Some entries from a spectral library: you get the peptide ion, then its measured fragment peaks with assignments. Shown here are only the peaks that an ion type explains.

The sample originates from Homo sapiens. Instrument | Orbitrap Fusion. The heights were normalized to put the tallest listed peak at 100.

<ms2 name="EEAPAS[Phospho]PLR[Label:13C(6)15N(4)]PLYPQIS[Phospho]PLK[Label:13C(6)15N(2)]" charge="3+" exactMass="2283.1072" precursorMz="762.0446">
<mz>136.074 137.116 155.127 231.098 241.082 259.093 312.119 336.096 365.265 377.255 386.746 434.288 435.734 547.370 652.339 712.346 750.461 772.486 810.461 844.972 870.466 929.018 964.541 1145.680 1146.668 1243.657</mz>
<intensity>51 35 41 100 84 84 29 58 70 24 36 24 39 27 36 29 25 98 56 44 72 94 30 27 22 23</intensity>
<ion>"immonium Y" "y_1-H2O" "y_1" "a_2" "b_2-H2O" "b_2" "b_3-H2O" "internal-PAS[Phospho]" "y_3" "internal-PLR[Label:13C(6)15N(4)]" "y_7-H3PO4²⁺" "y_4-H3PO4" "y_7²⁺" "y_5-H3PO4" "y_16³⁺" "internal-PAS[Phospho]PLR[Label:13C(6)15N(4)]" "internal-PLR[Label:13C(6)15N(4)]PLY" "y_7-H3PO4" "y_13²⁺" "y_14-H3PO4²⁺" "y_7" "y_16-H3PO4²⁺" "y_17-H3PO4²⁺" "y_10-H3PO4" "y_10-H3PO4+i" "y_10"</ion>
</ms2>
Reliability: near certain, 99%

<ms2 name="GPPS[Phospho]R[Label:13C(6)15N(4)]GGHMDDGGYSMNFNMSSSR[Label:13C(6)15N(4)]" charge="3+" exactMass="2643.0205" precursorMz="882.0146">
<mz>127.085 136.074 155.079 185.125 284.121 369.681 435.202 446.214 492.713 550.225 577.255 578.736 607.245 688.777 691.298 732.292 738.355 838.358 849.342 952.403 1083.438 1099.452 1170.467 1196.467 1333.522 1447.566</mz>
<intensity>38 26 24 33 24 29 25 42 41 53 36 36 88 46 73 50 32 71 46 99 66 22 100 43 23 25</intensity>
<ion>"a_2" "immonium Y" "b_2" "y_1" "b_5-H2O²⁺" "b_8-H3PO4²⁺" "b_9-H3PO4²⁺" "y_4" "b_10-H3PO4²⁺" "b_11-H3PO4²⁺" "y_5" "b_12-H3PO4²⁺" "b_13-H3PO4²⁺" "b_14-H3PO4²⁺" "y_6" "b_15-H3PO4²⁺" "b_8-H3PO4" "y_7" "p-H3PO4³⁺" "y_8" "y_9" "b_11-H3PO4" "y_10" "y_22-H3PO4²⁺" "y_11" "y_13"</ion>
</ms2>
Reliability: near certain, 99%